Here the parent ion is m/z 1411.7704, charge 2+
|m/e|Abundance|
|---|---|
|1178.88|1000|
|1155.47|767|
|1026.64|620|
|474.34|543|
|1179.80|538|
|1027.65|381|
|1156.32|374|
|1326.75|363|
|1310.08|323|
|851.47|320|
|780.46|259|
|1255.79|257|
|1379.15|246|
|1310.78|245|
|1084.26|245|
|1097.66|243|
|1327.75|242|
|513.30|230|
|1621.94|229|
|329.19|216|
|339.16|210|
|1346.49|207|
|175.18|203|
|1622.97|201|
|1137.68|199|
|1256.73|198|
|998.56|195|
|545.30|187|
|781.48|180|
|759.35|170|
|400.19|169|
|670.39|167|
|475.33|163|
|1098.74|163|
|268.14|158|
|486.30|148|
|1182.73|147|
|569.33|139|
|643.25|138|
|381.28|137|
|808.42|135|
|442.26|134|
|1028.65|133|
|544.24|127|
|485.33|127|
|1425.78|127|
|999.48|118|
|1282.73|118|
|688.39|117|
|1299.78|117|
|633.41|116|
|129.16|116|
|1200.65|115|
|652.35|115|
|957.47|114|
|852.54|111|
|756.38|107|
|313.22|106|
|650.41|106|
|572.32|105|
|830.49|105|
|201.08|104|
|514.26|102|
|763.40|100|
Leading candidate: LAQEAPGLAFTTPVVASAAPVATLAPTTR at M+1, medium, 70%
Neutral mass: 2821.526 Da (M+1 peak)
Peak annotations:
- 175.18: y1
- 474.34: y4
- 545.30: y5
- 759.35: y7
- 830.49: y8
- 1026.64: y10
- 1097.66: y11
- 1255.79: y13
- 1326.75: y14
- 1425.78: y15
- 1621.94: y17
- 1155.47: y24(2+)
- 313.22: b3
- 442.26: b4
- 513.30: b5
- 780.46: b8
- 851.47: b9
- 998.56: b10
- 1200.65: b12
- 650.41: b7-NH3
- 763.40: b8-NH3
- 1182.73: b12-H2O
- 485.33: a5
- 475.33: y4 iso1
- 514.26: b5 iso1
- 852.54: b9 iso1
- 999.48: b10 iso1
- 1027.65: y10 iso1
- 1098.74: y11 iso1
- 1256.73: y13 iso1
- 1327.75: y14 iso1
- 1622.97: y17 iso1

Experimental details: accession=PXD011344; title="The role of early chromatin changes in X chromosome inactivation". The material is from Mus musculus. Nuclear extracts, anti-FLAG M2 magnetic bead IP, on-bead trypsin/LysC digestion, C18 StageTip desalting; nano-LC on 50 cm C18 column, 100 min gradient, Orbitrap Fusion with HCD fragmentation and ion trap MS2; label-free quantification. Sample details: strain: TX1072 female embryonic stem cell line or derived clone; material: embryonic stem cell nuclear extract; extract: anti-FLAG immunoprecipitation, on-bead digest. Enzyme: trypsin. The peptide ions were fragmented by HCD; the mass spectrometer was Orbitrap Fusion. The fragment scans are low resolution (about ±0.5 m/z).